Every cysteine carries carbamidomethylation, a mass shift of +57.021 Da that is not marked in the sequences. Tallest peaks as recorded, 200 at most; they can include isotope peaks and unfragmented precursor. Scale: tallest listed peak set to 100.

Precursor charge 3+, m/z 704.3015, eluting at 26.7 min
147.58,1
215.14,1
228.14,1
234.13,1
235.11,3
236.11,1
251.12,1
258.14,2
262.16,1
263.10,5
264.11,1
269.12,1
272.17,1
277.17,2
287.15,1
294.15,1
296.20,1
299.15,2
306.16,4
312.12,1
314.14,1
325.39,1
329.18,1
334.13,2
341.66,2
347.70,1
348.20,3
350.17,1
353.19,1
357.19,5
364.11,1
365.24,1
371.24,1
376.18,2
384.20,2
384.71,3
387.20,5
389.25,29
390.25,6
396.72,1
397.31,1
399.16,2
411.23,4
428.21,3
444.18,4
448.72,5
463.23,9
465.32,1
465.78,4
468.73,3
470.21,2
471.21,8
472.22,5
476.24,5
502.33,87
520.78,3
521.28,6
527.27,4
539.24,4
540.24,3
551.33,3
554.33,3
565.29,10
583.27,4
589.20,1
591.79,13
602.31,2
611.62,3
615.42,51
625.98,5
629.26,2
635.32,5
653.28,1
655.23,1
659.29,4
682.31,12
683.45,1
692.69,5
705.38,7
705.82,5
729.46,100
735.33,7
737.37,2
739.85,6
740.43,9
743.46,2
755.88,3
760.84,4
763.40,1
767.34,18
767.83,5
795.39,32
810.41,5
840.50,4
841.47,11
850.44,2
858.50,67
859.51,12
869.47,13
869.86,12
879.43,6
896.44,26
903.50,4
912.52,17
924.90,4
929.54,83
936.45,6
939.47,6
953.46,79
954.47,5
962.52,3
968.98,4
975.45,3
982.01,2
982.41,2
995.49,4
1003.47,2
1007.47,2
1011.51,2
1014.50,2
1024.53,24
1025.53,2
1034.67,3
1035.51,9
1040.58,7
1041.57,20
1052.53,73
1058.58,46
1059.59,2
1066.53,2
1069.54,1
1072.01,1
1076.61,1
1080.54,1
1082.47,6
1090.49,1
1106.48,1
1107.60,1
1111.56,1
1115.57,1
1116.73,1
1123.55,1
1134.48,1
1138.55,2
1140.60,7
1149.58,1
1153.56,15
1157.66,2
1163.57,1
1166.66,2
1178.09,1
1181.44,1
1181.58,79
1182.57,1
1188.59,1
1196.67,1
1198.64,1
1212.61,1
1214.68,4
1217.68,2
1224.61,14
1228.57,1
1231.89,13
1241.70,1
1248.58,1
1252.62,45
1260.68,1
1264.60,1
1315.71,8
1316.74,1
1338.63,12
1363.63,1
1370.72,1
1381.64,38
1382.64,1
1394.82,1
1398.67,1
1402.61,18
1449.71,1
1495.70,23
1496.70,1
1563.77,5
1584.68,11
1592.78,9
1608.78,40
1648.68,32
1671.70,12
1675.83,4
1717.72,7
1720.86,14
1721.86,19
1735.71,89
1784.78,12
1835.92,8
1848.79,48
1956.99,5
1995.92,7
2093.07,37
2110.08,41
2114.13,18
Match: DFLSDMAM[Oxidation]SEVDRFM[Oxidation]ER - 60% / DFLSDM[Oxidation]AM[Oxidation]SEVDRFMER - 20% / DFLSDM[Oxidation]AMSEVDRFM[Oxidation]ER - 10%
The doubt is over which residue is modified.
Neutral mass: 2109.883 Da
Annotated peaks (first sequence): y11 (1402.61), y13 (1648.68), y14 (1735.71), y15 (1848.79), y15++ (924.90), b2 (263.10), b3 (376.18), y3-CH4SO (387.20), y13-CH4SO (1584.68), y14-CH4SO (1671.70), y14-H2O (1717.72), a2 (235.11), a2 isotope (236.11), b2 isotope (264.11)
Probably mixed in: WFHPNITGVEAENLLLTR, charge 3, m/z 704.04; its peaks: y3 (389.25), b3 (471.21), y4 (502.33), y5 (615.42), b5 (682.31), y6 (729.46), b6 (795.39), y7 (858.50), b7 (896.44), y8 (929.54), b8 (953.46), b9 (1052.53), y9 (1058.58), b10 (1181.58), y11 (1214.68), b11 (1252.62), b13 (1495.70), b14 (1608.78), b15 (1721.86)

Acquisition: Sampled organism(s): Mus musculus. Sample conditions: extract: BONCAT-labelled protein enrichment (DBCO beads). Digested with trypsin. Recorded on timsTOF Pro.